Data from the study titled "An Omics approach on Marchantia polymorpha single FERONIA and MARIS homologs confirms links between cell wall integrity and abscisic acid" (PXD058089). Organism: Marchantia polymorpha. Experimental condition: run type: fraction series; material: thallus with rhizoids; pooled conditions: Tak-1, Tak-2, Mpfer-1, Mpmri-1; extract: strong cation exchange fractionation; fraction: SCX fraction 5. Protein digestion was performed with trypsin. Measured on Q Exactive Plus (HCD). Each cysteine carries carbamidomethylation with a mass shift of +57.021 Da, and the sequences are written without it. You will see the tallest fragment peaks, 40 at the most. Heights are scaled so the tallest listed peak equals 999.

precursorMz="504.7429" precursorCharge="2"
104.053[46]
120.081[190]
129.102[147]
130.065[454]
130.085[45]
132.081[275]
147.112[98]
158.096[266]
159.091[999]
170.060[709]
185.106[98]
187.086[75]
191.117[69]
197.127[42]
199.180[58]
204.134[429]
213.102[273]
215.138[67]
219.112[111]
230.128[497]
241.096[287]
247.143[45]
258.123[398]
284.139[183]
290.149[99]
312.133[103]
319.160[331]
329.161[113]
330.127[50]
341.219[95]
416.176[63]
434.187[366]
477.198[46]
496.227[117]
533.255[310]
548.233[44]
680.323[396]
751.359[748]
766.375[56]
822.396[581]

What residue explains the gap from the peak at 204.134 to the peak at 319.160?
The residue matching the gap of 115.026 is aspartate (D), residue mass 115.027.

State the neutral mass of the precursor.
By the relation M = (m/z − 1.00728) × 2, M is 1007.471 Da.

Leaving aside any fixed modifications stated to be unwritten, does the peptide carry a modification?
None to report.

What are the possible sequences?
WAAFVDDGK
Confidence: 0.99
Also possible: none close

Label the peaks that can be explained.
120.08 imm. F, 129.10 y1-H2O, 130.09 y1-NH3, 147.11 y1, 159.09 imm. W, 191.12 internal-AF-CO, 204.13 y2, 219.11 internal-AF, 230.13 a2, 247.14 internal-FV, 258.12 b2, 290.15 internal-AAF, 319.16 y3, 329.16 b3, 330.13 internal-VDD, 416.18 y4-H2O, 434.19 y4, 477.20 internal-FVDD, 496.23 precursor-NH3(2+), 533.26 y5, 680.32 y6, 751.36 y7, 822.40 y8